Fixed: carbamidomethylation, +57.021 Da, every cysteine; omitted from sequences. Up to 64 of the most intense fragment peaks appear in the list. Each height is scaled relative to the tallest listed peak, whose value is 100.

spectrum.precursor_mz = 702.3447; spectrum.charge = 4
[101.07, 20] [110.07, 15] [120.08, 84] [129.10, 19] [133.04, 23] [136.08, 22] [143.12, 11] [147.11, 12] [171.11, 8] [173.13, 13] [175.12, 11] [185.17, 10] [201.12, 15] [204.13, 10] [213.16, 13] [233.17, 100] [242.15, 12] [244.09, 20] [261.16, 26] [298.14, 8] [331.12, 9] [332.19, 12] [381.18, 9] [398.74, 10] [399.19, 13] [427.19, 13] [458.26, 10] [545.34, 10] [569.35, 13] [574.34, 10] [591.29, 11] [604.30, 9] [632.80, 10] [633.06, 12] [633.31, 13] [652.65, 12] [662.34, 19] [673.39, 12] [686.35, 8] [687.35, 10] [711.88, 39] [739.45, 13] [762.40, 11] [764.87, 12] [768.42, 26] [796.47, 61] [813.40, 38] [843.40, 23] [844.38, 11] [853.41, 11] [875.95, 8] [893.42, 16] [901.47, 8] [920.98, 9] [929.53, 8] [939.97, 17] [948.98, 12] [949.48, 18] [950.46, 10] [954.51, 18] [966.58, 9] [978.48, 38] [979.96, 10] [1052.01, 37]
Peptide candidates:
#1 FIQDSIFGLCPHMTEDNKDLIQGK | 0.90
Elemental formula: C123H192N32O39S2 | Calculated mass: 2805.3466 Da | Precursor error: +1.1 ppm | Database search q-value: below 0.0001 | Species: Mus musculus | Residues whose order the peaks leave open: F1-I2, Q3-I6, G8-L9, H12-D16, N17-K18, D19-I21
Assignments: {"147.11": "y1+", "204.13": "y2+", "332.19": "y3+", "673.39": "y6+", "458.26": "y8++", "764.87": "y13++", "813.40": "y14++", "893.42": "y15++", "978.48": "y17++", "652.65": "y17+++", "1052.01": "y18++", "261.16": "b2+", "129.10": "y1-H2O+", "686.35": "b6-H2O+", "233.17": "a2+", "101.07": "Imm-Q", "110.07": "Imm-H", "120.08": "Imm-F", "133.04": "Imm-C(cam)"}

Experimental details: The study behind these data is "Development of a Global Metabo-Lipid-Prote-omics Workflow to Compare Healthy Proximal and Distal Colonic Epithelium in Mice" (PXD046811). Taxonomy: Mus musculus. The protease here was trypsin. Acquisition: HCD on Q Exactive HF-X.